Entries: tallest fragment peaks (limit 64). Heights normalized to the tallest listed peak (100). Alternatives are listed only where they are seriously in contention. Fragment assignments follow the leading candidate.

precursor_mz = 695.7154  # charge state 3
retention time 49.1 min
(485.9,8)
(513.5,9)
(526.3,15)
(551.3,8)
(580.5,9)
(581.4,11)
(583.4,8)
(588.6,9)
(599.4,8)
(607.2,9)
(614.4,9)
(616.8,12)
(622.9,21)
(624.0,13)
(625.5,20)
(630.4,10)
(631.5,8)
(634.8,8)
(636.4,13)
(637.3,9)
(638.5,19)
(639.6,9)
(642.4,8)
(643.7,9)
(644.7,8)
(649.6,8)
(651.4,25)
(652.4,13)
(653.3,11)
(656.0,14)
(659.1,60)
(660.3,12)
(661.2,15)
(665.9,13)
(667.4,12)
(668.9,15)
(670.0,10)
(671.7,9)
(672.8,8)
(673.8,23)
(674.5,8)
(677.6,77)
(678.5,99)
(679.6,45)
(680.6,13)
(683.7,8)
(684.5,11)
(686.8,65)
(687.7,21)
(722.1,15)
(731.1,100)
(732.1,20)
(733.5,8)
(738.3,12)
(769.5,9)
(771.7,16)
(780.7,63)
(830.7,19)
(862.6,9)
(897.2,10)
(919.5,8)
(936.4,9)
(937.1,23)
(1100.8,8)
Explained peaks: 659.1 is y12(2+), 731.1 is y14(2+) +GS, 780.7 is y15(2+) +V, 526.3 is b5, 625.5 is b6 +V, 769.5 is b8 +GS, 677.6 is b14(2+), 551.3 is b12-18(2+)
Match: AELLVVGSPGPVPHLELSDR
Assignment confidence: 0.85
Modifications: none | Elemental formula: C93H153N25O29 | Monoisotopic mass: 2084.1266 Da | Mass error: -1.1 ppm | Share of listed intensity explained: 29% | Organism: Canis lupus

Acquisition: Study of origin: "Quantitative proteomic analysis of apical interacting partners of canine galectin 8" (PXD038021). organism=Canis lupus familiaris. Experimental condition: treatment: GST-galectin 8 pull-down; extract: apical biotinylation and two-step affinity purification. The sample was digested using trypsin. The measurements used LTQ Orbitrap Elite as the mass spectrometer and CID for fragmentation. MS2 resolution: low (0.5 m/z tolerance).